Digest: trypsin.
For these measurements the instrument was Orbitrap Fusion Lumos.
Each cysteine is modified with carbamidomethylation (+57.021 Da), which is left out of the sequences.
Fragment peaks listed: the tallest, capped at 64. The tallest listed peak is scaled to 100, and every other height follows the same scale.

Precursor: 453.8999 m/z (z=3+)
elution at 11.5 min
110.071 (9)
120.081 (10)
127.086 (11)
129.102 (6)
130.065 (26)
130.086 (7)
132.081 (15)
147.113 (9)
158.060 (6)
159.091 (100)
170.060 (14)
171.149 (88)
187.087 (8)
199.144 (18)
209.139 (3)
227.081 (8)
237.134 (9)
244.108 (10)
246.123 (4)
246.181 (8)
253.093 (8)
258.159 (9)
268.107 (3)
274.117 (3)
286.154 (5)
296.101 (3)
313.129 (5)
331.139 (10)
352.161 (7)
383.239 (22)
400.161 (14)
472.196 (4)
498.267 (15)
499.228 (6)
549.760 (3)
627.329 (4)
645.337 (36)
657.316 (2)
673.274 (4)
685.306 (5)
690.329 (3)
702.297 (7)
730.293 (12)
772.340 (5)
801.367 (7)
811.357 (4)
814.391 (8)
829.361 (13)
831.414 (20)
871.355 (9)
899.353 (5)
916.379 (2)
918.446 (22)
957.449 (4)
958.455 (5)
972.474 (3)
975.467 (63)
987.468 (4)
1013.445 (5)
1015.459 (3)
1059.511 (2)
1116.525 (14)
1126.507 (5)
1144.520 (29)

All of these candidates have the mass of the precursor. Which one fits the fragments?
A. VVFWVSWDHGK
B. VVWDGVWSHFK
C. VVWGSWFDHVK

Answer: C
For the b and y ions, the match counts are 2 for A, 3 for B and 9 for C.

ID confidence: almost certain, 99%
Peak assignments:
| m/z | ion |
|---|---|
| 159.091 | imm W |
| 171.149 | a2 |
| 975.467 | y8 |
| 645.337 | y5 |
| 1144.520 | y9-NH3 |
| 918.446 | y7 |
| 383.239 | y3 |
| 831.414 | y6 |
| 199.144 | b2 |
| 498.267 | y4 |
| 400.161 | int FDH |
| 244.108 | int WG |
| 331.139 | int WGS |
| 120.081 | imm F |
| 110.071 | imm H |
| 147.113 | y1 |
| 237.134 | int HV |
| 258.159 | int VW-CO |
| 253.093 | int DH |
| 246.181 | y2 |
| 814.391 | y6-NH3 |
| 352.161 | int DHV |
| 130.086 | y1-NH3 |
| 499.228 | int FDHV |
| 129.102 | y1-H2O |
| 286.154 | int VW |
| 313.129 | int WGS-H2O |
| 246.123 | int SW-CO |
| 627.329 | y5-H2O |
| 957.449 | y8-H2O |
| 209.139 | int HV-CO |
| 274.117 | int SW |